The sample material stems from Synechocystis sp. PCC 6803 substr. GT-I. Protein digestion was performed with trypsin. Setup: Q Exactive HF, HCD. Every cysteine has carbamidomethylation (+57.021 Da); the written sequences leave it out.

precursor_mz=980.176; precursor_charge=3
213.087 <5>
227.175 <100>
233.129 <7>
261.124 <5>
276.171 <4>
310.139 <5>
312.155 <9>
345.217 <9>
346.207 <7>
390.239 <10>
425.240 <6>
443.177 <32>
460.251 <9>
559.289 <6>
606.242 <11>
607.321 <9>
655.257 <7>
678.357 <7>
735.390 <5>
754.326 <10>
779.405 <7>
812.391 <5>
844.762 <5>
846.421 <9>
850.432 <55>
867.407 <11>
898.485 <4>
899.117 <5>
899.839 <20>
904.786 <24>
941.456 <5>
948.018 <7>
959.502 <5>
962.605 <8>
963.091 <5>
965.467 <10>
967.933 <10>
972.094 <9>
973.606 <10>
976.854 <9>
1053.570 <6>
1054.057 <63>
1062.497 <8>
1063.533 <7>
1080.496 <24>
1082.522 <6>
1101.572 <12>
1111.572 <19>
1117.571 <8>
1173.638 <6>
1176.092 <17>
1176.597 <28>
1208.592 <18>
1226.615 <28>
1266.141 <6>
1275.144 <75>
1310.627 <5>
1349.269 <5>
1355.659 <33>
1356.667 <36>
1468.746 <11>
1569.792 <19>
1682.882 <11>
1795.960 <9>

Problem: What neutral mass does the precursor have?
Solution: 2937.506 Da, obtained as 3 × (m/z − 1.00728).

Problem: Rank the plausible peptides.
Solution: ILYPTEDPDVLLTIFKDDATAFNAQK
ID confidence: 99%

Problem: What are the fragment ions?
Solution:
227.175: b(2)
1275.144: y(23)²⁺
1054.057: y(19)²⁺
850.432: y(23)³⁺
1356.667: y(24)²⁺
1355.659: y(12)
443.177: int(PTED)
1176.597: y(21)²⁺ isotope
1226.615: y(22)²⁺
1080.496: y(10)
904.786: y(24)³⁺
1569.792: y(14)
1111.572: y(20)²⁺
1208.592: y(11)
1176.092: y(21)²⁺
1682.882: y(15)
1468.746: y(13)
390.239: b(3)
965.467: y(9)
460.251: y(4)
1795.960: y(16)
607.321: y(5)
312.155: int(PDV)
779.405: y(7)
678.357: y(6)
233.129: int(YP-CO)
655.257: int(PTEDPD)
948.018: y(17)²⁺
346.207: y(3)
425.240: int(PDVL)
1266.141: y(23)-H2O²⁺
261.124: int(YP)
213.087: int(DP)
276.171: int(FK)
898.485: y(16)²⁺